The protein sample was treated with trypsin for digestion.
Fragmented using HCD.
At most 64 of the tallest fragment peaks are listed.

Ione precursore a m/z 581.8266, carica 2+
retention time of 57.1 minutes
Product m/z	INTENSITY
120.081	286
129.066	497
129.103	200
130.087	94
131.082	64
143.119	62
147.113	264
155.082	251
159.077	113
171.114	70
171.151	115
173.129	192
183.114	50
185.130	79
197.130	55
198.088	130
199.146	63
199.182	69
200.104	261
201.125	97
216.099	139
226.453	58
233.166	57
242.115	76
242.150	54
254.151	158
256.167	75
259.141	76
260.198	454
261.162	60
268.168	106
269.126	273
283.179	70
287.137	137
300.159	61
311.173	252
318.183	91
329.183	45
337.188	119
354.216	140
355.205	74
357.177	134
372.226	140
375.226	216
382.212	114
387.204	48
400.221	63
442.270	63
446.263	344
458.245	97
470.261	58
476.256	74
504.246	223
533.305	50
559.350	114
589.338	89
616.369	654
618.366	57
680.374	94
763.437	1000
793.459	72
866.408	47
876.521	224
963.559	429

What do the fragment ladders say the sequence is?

A neutral mass of 1161.639 Da follows from the precursor at m/z 581.8266 with charge 2+.

y ladder, starting at 19.018 for water plus a proton, read from the C-terminus:
y1 147.113: +128.095 = K
y2 260.198: +113.085 = L/I
y3 375.226: +115.028 = D
y4 446.263: +71.037 = A
y5 559.350: +113.087 = L/I
y6 616.369: +57.019 = G
y7 763.437: +147.068 = F
y8 876.521: +113.084 = L/I
y9 963.559: +87.038 = S
From the final y ion to the whole peptide (MH+): 199.09 = a gap consistent with A + Q

The b series goes from the N-terminus, and its starting value is a proton (1.007):
b? 129.066: +128.059 = a gap consistent with Q, or A + G
b? 200.104: +71.038 = A
b? 287.137: +87.033 = S
b? 400.221: +113.084 = L/I

Combined: [128.059 Da]ASLFGLADLK. These steps give only the mass of each gap. Leu and Ile weigh the same, so both are written L.

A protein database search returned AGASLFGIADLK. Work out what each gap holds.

AG accounts for the 128.059 gap (calc. 128.059).
The peptide's calculated mass is 1161.639 Da.

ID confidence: very strong, 99%
Peak annotations: imm F (120.081), b2 (129.066), y1-H2O (129.103), y1-NH3 (130.087), internal-AS-CO (131.082), internal-GI-CO (143.119), y1 (147.113), internal-AS (159.077), internal-GI (171.114), internal-SL-CO (173.129), internal-SL-H2O (183.114), internal-IA (185.130), internal-GAS-H2O (198.088), b3 (200.104), internal-SL (201.125), internal-GAS (216.099), internal-LF-CO (233.166), internal-GIA (242.150), a4 (259.141), y2 (260.198), internal-LF (261.162), b4-H2O (269.126), b4 (287.137), internal-IAD (300.159), internal-LFG (318.183), internal-GASL (329.183), internal-GIAD (357.177), a5 (372.226), y3 (375.226), b5-H2O (382.212), b5 (400.221), y4 (446.263), y5 (559.350), y6 (616.369), y7 (763.437), y8 (876.521), y9 (963.559)